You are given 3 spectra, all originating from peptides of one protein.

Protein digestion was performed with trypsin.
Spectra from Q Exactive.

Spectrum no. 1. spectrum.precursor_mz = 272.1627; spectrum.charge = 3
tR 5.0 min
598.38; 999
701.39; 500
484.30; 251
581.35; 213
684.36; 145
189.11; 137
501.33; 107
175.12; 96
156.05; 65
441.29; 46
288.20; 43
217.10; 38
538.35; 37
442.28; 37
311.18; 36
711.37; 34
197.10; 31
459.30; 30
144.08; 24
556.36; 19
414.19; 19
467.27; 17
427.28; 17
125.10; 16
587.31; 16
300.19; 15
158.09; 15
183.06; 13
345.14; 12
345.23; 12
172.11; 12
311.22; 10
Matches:
#1 LCPGRIR 99%
Peaks accounted for: 175.12 -> y_1 | 288.20 -> y_2 | 501.33 -> y_4 | 598.38 -> y_5 | 701.39 -> y_6 | 217.10 -> b_2 | 158.09 -> y_1-NH3 | 427.28 -> y_3-NH3 | 484.30 -> y_4-NH3 | 581.35 -> y_5-NH3 | 684.36 -> y_6-NH3 | 189.11 -> a_2 | 311.18 -> internal PGR | 414.19 -> internal CPGR

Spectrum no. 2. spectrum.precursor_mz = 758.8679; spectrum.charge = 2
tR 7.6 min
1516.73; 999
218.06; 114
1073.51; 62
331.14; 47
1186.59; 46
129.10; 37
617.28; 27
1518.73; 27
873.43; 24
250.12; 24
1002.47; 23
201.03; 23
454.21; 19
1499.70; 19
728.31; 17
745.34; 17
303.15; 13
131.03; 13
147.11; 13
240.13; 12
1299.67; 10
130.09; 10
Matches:
#1 CNLLAEKQYGFCK 99%
Peaks accounted for: 147.11 -> y_1 | 250.12 -> y_2 | 454.21 -> y_4 | 617.28 -> y_5 | 745.34 -> y_6 | 873.43 -> y_7 | 1002.47 -> y_8 | 1073.51 -> y_9 | 1186.59 -> y_10 | 1299.67 -> y_11 | 218.06 -> b_2 | 331.14 -> b_3 | 129.10 -> y_1-H2O | 130.09 -> y_1-NH3 | 728.31 -> y_6-NH3 | 201.03 -> b_2-NH3 | 303.15 -> a_3 | 1516.73 -> p

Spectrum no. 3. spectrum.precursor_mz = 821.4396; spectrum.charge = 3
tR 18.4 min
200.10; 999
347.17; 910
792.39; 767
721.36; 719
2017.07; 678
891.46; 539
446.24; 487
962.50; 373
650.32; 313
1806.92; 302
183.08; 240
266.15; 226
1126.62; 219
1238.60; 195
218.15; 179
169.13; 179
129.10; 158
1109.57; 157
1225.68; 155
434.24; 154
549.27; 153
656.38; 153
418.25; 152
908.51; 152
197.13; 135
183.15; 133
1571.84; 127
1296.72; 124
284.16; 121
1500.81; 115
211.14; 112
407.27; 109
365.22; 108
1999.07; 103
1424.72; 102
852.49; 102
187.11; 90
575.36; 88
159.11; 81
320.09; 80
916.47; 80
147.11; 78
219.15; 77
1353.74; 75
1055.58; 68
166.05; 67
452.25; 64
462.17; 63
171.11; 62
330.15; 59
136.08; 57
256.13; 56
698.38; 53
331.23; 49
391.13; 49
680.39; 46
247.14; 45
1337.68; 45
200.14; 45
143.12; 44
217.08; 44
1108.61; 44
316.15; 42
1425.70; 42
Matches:
#1 AQFVPLPVSVSVEFAVAATDCIAK 99%
Peaks accounted for: 147.11 -> y_1 | 218.15 -> y_2 | 331.23 -> y_3 | 434.24 -> y_4 | 549.27 -> y_5 | 650.32 -> y_6 | 721.36 -> y_7 | 792.39 -> y_8 | 891.46 -> y_9 | 962.50 -> y_10 | 1109.57 -> y_11 | 1238.60 -> y_12 | 1337.68 -> y_13 | 1424.72 -> y_14 | 1806.92 -> y_18 | 2017.07 -> y_20 | 200.10 -> b_2 | 347.17 -> b_3 | 446.24 -> b_4 | 656.38 -> b_6 | 852.49 -> b_8 | 1353.74 -> b_13 | 1500.81 -> b_14 | 1571.84 -> b_15 | 129.10 -> y_1-H2O | 200.14 -> y_2-H2O | 1999.07 -> y_20-H2O | 183.08 -> b_2-NH3 | 330.15 -> b_3-NH3 | 1108.61 -> b_11-NH3 | 418.25 -> a_4 | 143.12 -> internal AV-CO | 159.11 -> internal VS-CO | 169.13 -> internal VP-CO | 171.11 -> internal AV | 183.15 -> internal PL-CO | 187.11 -> internal VS | 197.13 -> internal VP | 211.14 -> internal PL | 217.08 -> internal TD | 219.15 -> internal FV-CO | 247.14 -> internal FV | 266.15 -> internal PVS-H2O | 284.16 -> internal PVS | 316.15 -> internal SVE | 320.09 -> internal TDC | 391.13 -> internal ATDC | 407.27 -> internal VPLP

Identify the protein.
Alpha-2-HS-glycoprotein (AHSG, P12763, Bos taurus).

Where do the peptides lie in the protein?
AQFVPLPVSVSVEFAVAATDCIAK (188-211), CNLLAEKQYGFCK (219-231), LCPGRIR (349-355).

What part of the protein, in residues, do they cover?
A total of 44 of 359 residues (12%).